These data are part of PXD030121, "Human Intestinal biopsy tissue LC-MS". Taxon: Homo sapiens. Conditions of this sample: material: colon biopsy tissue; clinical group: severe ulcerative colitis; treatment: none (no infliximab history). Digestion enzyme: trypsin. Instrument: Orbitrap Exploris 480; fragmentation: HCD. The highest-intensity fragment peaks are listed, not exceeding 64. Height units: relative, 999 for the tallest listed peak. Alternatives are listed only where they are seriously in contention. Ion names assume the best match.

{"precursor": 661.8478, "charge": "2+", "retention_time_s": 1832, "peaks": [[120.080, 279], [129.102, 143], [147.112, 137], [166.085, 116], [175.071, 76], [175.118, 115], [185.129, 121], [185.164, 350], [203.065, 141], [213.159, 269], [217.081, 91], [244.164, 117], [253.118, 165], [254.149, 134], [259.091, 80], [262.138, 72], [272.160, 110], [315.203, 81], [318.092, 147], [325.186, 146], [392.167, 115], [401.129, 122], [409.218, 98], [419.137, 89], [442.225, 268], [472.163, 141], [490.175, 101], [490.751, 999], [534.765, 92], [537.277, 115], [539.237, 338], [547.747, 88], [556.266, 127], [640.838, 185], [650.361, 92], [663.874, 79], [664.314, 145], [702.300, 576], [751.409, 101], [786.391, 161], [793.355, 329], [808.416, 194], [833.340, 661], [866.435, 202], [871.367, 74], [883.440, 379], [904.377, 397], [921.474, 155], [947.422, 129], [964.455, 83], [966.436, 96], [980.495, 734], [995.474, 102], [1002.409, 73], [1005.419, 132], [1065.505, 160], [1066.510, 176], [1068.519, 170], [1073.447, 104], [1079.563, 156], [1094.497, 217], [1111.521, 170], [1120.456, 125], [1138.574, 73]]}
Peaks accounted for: y1 (175.118); b2 (185.129); a3 (244.164); b3-H2O (254.149); b3 (272.160); b4-H2O (325.186); y8++ (442.225); y9++ (490.751); y7 (786.391); y8 (883.440); y9 (980.495); y11 (1138.574)
Match: LASAPPPLC(cam)PSGR, probability 99%
Modified residues: carbamidomethylation on C9 | Theoretical neutral mass: 1321.6813 Da | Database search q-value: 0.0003 | Taxon: Homo sapiens | Measured neutral mass: 1321.681 Da | Cleavage: one end was not made by the enzyme | Residues whose order the peaks leave open: L1-A2, P7-G12